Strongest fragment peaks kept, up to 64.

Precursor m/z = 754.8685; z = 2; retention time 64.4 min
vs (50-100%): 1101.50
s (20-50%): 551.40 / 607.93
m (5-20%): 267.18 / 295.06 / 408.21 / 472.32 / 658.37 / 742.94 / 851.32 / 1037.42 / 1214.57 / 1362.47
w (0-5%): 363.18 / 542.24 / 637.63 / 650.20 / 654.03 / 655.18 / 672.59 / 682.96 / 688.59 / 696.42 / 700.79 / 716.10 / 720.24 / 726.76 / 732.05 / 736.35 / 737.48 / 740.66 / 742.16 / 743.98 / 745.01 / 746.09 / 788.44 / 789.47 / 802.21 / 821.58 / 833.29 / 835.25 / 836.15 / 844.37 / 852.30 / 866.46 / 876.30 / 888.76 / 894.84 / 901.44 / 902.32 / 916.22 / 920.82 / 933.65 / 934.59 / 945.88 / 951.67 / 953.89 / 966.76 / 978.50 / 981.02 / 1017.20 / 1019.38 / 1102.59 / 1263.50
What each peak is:
m/z 472.32: y4
m/z 658.37: y5
m/z 789.47: y6
m/z 876.30: y7
m/z 1101.50: y9
m/z 551.40: y9^2
m/z 1214.57: y10
m/z 607.93: y10^2
m/z 295.06: b2
m/z 408.21: b3
m/z 720.24: b6
m/z 851.32: b7
m/z 1037.42: b8
m/z 1263.50: b10
m/z 1362.47: b11
m/z 542.24: y9-H2O^2
m/z 833.29: b7-H2O
m/z 1019.38: b8-H2O
m/z 267.18: a2
m/z 852.30: b7 M+1
m/z 1102.59: y9 M+1
First choice: MYIPQSMWPEVK, probability 99%
Modifications: none | Elemental formula: C70H105N15O18S2 | Calculated monoisotopic mass: 1507.7203 Da | Backbone bonds with an ion: 8 of 11 | Measured neutral mass: 1507.722 Da

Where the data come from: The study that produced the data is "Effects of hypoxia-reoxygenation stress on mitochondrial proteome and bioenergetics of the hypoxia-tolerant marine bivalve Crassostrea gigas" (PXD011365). Taxonomy: Magallana gigas. Experimental condition: material: gill mitochondria. Proteolysis: trypsin. Fragmentation by CID. Fragment masses are of low resolution, good to about 0.5 m/z.